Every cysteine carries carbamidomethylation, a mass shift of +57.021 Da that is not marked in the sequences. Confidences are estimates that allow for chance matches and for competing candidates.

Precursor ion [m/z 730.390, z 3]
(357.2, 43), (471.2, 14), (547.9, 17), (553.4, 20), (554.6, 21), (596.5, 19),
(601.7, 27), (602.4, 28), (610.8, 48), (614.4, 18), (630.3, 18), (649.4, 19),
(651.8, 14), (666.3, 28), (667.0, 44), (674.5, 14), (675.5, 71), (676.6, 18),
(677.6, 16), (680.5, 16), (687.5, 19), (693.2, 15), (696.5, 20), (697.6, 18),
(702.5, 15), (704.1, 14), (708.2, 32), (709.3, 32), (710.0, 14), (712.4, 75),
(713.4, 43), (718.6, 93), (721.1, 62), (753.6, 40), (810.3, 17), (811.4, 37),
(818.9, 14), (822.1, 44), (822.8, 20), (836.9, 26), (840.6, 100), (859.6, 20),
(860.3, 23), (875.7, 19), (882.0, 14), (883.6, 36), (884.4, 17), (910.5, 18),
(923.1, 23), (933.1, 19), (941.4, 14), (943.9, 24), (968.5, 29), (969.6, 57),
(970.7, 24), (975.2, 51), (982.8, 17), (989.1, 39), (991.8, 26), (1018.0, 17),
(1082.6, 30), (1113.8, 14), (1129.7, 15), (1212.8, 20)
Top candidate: AK[Label:13C(6)15N(2)]HPFEQFNLESSLIDAVK[Label:13C(6)15N(2)] [99%]
PTMs: a heavy SILAC label on K2 and a heavy SILAC label on K19
Chemical formula: C87[13C]12H153N21[15N]4O30
Protein match: DEAD-box ATP-dependent RNA helicase CshB (cshB, A0A0H3KGR0)
Protein positions: 2-20
Organism: Staphylococcus aureus
Order not shown by the fragments: A1-K2, P4-N9, S13-L14
Assigned peaks: [(840.6, "y8"), (718.6, "b6 or b12++"), (675.5, "b11++"), (969.6, "y9"), (610.8, "b10++"), (753.6, "y7"), (1082.6, "y10"), (968.5, "b17++"), (991.8, "y17++"), (970.7, "y9 13C"), (923.1, "y16++"), (554.6, "b9++"), (553.4, "y5"), (649.4, "y6-NH3"), (933.1, "b16++"), (875.7, "b15++"), (1018.0, "b18++"), (818.9, "b14++")]

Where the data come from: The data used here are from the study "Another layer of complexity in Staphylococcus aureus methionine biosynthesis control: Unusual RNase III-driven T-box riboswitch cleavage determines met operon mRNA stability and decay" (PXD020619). The sample was taken from Staphylococcus aureus subsp. aureus str. Newman. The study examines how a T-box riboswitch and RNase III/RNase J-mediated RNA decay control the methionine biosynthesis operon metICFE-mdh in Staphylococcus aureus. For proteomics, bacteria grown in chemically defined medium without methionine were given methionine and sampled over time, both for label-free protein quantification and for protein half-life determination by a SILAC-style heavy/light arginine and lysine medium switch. The protease here was trypsin. Peptides were fragmented with CID. The fragment scans are low resolution (about ±0.5 m/z).